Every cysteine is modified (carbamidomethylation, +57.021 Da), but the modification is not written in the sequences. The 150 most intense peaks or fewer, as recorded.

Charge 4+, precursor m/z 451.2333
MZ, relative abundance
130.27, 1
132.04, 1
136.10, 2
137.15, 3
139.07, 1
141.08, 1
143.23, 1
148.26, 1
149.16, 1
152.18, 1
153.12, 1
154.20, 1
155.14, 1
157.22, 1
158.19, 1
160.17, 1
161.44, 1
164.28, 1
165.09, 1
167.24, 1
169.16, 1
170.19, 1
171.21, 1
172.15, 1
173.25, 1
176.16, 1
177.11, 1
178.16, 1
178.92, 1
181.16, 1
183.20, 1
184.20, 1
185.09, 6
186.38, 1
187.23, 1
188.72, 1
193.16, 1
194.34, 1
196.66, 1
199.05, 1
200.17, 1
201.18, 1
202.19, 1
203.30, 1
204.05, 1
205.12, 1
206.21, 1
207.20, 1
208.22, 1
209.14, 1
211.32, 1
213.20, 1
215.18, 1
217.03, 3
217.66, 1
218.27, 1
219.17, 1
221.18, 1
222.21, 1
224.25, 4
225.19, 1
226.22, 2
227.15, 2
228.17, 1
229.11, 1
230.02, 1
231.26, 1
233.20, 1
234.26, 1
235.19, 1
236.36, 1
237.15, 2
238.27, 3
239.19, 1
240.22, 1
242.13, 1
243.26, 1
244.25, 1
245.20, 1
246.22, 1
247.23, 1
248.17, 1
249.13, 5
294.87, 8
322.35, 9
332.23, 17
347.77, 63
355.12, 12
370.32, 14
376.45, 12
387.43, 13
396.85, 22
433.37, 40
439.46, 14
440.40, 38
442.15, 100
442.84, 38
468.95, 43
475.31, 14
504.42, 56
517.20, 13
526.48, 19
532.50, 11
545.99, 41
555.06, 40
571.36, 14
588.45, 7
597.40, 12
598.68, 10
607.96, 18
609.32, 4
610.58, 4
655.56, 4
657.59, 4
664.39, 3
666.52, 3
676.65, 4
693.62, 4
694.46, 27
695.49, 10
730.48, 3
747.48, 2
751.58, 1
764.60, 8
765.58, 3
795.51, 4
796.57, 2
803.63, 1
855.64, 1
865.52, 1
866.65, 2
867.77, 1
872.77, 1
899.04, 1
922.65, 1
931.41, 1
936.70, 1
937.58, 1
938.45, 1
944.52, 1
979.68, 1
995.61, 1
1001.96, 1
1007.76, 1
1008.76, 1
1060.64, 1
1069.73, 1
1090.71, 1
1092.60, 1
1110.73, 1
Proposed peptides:
- HVTHLYNAATPFQHR[Label:13C(6)15N(4)] | 99%
Molecular formula: C75[13C]6H118N22[15N]4O21
Theoretical neutral mass: 1800.9048 Da
Error: -0.4 ppm
Share of listed intensity explained: 53%
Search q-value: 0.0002
Explained peaks: 185.09 [y1 +R[Label:13C(6)15N(4)]], 322.35 [y2 +H], 597.40 [y4 +FQ], 694.46 [y5 +P], 347.77 [y5²⁺], 795.51 [y6 +T], 526.48 [y9²⁺ +NAA], 607.96 [y10²⁺ +Y], 664.39 [y11²⁺ +L], 237.15 [b2 +HV], 475.31 [b4 +TH], 238.27 [b4²⁺], 588.45 [b5 +L], 294.87 [b5²⁺], 376.45 [b6²⁺ +Y], 433.37 [b7²⁺ +N], 468.95 [b8²⁺ +A], 504.42 [b9²⁺ +A], 555.06 [b10²⁺ +T], 370.32 [b10³⁺], 655.56 [y11-H2O²⁺], 545.99 [b10-H2O²⁺], 136.10 [imm Y], 695.49 [y5+i], 796.57 [y6+i]

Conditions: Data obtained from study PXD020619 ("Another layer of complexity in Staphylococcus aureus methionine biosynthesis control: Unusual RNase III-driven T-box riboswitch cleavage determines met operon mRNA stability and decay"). Sample species: Staphylococcus aureus subsp. aureus str. Newman. Conditions of this sample: strain: Newman; material: cells; medium: chemically defined medium without methionine; treatment: methionine addition after methionine deprivation; dose: 10 mM methionine. The digesting enzyme was trypsin. Fragments were measured at unit resolution, so match them within 0.5 m/z.